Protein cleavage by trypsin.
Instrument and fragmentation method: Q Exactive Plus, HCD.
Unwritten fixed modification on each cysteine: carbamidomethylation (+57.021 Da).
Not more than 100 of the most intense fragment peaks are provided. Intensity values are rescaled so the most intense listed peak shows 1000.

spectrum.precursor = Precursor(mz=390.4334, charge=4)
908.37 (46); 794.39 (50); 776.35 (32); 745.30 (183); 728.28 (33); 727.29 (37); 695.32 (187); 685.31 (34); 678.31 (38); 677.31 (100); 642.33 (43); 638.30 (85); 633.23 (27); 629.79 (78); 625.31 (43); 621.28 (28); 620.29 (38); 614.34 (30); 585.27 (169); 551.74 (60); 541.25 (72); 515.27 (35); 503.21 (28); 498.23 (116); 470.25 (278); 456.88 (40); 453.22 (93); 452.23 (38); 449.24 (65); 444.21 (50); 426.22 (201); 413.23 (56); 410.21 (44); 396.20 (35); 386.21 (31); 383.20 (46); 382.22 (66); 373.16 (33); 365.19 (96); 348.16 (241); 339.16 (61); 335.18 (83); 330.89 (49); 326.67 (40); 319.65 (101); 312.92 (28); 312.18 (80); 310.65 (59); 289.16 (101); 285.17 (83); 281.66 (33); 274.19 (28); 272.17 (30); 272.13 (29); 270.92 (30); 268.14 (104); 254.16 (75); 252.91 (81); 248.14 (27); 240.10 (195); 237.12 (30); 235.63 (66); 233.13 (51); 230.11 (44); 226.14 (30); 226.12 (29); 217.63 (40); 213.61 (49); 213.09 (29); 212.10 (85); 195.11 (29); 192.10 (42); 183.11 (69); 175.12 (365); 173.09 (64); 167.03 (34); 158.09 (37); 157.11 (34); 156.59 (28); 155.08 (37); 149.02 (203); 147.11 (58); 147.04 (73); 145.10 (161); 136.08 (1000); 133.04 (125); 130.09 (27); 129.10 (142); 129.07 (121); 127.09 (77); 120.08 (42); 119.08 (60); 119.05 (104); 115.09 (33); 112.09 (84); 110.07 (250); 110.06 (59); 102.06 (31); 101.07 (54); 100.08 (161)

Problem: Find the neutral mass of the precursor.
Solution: That works out to 1557.704 Da: (m/z − 1.00728) × 4.

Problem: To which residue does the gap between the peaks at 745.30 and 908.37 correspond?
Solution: The gap equals 163.07 and corresponds to tyrosine (Y), which has a residue mass of 163.06.

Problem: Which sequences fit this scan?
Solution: ATQRPPYCDGTHR (prob. 0.99)

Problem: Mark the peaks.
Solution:
175.12: y(1)
312.18: y(2)
156.59: y(2) 2+
413.23: y(3)
470.25: y(4)
235.63: y(4) 2+
585.27: y(5)
745.30: y(6)
373.16: y(6) 2+
908.37: y(7)
503.21: y(8) 2+
551.74: y(9) 2+
629.79: y(10) 2+
173.09: b(2)
157.11: y(1)-H2O
158.09: y(1)-NH3
396.20: y(3)-NH3
452.23: y(4)-H2O
453.22: y(4)-NH3
727.29: y(6)-H2O
728.28: y(6)-NH3
685.31: y(11)-NH3 2+
155.08: b(2)-H2O
145.10: a(2)
382.22: QRP internal
386.21: TQR internal
633.23: PPYCD internal
101.07: Imm-Q
110.07: Imm-H
112.09: Imm-R-NH3
133.04: Imm-C(cam)
136.08: Imm-Y

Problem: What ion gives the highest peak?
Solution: m/z 136.08 is identified as Imm-Y, representing the immonium ion of tyrosine.

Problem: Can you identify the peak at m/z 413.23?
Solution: m/z 413.23 is due to y(3), that is, the last 3 residues (THR), charge 1+.

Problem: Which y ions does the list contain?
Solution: y1, y2, y3, y4, y5, y6, y7, y8, y9 and y10.